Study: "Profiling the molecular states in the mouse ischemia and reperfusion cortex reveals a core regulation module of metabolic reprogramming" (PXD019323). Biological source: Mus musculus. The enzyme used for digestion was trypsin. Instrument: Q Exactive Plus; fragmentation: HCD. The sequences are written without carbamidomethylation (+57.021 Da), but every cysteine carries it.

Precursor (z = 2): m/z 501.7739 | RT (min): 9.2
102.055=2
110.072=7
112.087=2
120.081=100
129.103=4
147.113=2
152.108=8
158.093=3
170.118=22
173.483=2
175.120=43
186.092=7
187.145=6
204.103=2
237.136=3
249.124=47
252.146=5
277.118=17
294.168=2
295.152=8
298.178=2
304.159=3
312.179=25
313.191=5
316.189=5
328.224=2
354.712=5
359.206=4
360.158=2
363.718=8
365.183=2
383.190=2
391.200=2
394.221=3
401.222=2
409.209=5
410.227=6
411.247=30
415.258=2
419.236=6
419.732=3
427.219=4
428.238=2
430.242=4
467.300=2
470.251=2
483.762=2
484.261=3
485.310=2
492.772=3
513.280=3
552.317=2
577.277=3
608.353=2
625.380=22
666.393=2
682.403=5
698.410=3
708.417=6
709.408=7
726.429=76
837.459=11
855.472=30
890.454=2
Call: FETK(hib)VHR, 90%
PTMs: hydroxyisobutyrylation on K4 | Elemental formula: C45H71N13O13 | Theoretical neutral mass: 1001.5294 Da | Cleavages seen: 6 of 6 | Protein: Synaptotagmin-1 (Syt1, P46096) | Location: 193-199 | Species: Mus musculus
Peak annotations:
- immonium E, 102.055
- immonium H, 110.072
- immonium R-NH3, 112.087
- immonium F, 120.081
- y1-NH3, 158.093
- y1, 175.120
- int(VH), 237.136
- a2, 249.124
- b2, 277.118
- y2-H2O, 294.168
- y2-NH3, 295.152
- int(TK(hib)-H2O), 298.178
- y2, 312.179
- y4++, 313.191
- int(TK(hib)), 316.189
- y5-H2O++, 354.712
- b3-H2O, 360.158
- y5++, 363.718
- y3-NH3, 394.221
- y3, 411.247
- int(TK(hib)V), 415.258
- y6-H2O++, 419.236
- y6++, 428.238
- p-H2O++, 492.772
- int(TK(hib)VH), 552.317
- y4-NH3, 608.353
- y4, 625.380
- y5-H2O, 708.417
- y5-NH3, 709.408
- y5, 726.429
- y6-H2O, 837.459
- y6, 855.472